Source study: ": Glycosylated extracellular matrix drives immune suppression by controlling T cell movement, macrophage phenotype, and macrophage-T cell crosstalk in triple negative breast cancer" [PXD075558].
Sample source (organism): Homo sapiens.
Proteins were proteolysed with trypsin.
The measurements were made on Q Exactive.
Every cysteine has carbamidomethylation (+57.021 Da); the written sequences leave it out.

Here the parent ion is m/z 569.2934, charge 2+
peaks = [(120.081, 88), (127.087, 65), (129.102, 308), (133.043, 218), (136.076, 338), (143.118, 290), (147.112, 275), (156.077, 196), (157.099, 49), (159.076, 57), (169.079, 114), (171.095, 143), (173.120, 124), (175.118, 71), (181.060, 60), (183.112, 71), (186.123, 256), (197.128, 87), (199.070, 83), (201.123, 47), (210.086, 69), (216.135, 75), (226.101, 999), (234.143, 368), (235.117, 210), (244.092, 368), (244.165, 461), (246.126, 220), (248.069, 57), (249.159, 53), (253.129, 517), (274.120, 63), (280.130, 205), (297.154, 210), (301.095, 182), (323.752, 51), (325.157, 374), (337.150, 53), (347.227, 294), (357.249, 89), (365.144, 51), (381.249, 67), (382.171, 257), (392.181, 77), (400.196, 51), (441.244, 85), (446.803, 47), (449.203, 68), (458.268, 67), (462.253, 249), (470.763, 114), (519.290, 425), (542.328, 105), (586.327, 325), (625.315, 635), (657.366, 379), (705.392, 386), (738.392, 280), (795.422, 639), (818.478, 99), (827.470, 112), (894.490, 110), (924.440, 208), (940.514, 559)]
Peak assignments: 147.112 -> y1, 234.143 -> y2, 347.227 -> y3, 462.253 -> y4, 625.315 -> y5, 795.422 -> y7, 894.490 -> y8, 244.092 -> b2, 129.102 -> y1-H2O, 216.135 -> y2-H2O, 382.171 -> b4-H2O, 392.181 -> internal IYN[+0.9840], 449.203 -> internal GIYN[+0.9840], 136.076 -> immonium Y
Peptide matches:
1) ENVGIYN[+0.9840]LSK (confidence 0.99)
Modifications: deamidation on N7
Chemical formula: C50H80N12O18
Error: +0.8 ppm
Share of listed intensity explained: 31%
Observed mass: 1136.572 Da